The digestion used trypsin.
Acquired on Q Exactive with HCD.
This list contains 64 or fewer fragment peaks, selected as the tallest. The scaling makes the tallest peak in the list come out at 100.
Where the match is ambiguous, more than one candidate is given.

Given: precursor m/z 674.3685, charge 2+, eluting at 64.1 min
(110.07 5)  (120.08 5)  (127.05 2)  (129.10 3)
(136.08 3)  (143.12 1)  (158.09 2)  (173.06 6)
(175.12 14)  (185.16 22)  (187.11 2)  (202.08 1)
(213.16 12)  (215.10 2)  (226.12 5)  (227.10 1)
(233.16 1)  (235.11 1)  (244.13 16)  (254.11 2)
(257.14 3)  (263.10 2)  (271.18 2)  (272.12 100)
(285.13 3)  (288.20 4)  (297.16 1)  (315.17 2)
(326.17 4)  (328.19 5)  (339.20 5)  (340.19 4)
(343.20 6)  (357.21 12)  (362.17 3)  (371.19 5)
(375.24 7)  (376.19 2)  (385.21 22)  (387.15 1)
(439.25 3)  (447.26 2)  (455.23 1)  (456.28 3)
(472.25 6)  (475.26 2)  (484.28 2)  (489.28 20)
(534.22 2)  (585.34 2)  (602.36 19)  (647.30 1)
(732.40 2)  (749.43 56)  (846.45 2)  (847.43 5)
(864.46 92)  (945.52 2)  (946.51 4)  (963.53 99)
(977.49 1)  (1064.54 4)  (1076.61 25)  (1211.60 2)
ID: GDVIVDFINSLR
Estimated confidence: 0.99
Next best: none close
Formula: C60H98N16O19 | Theoretical neutral mass: 1346.7194 Da | Mass error: +2.2 ppm | Intensity explained: 90% | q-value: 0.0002 | Residues the ladder does not order: G1-D2
Peak labels: {"b3": 272.12, "y8": 963.53, "y7": 864.46, "y6": 749.43, "y9": 1076.61, "b4": 385.21, "int VI-CO": 185.16, "y4": 489.28, "y5": 602.36, "a3": 244.13, "y1": 175.12, "int VI": 213.16, "a4": 357.21, "y3": 375.24, "b2": 173.06, "y4-NH3": 472.25, "imm. F": 120.08, "int DVI": 328.19, "y7-NH3": 847.43, "y2": 288.20, "y8-NH3": 946.51, "a5": 456.28, "int VDF": 362.17, "b5": 484.28, "int DV": 215.10, "int DF": 263.10, "y8-H2O": 945.52, "y7-H2O": 846.45, "y6-NH3": 732.40, "int IVDF": 475.26, "int INS": 315.17, "int DV-CO": 187.11, "y1-NH3": 158.09, "b3-H2O": 254.11, "y2-NH3": 271.18, "int DFI": 376.19, "y5-NH3": 585.34, "int DF-CO": 235.11, "int NS": 202.08, "int INS-H2O": 297.16}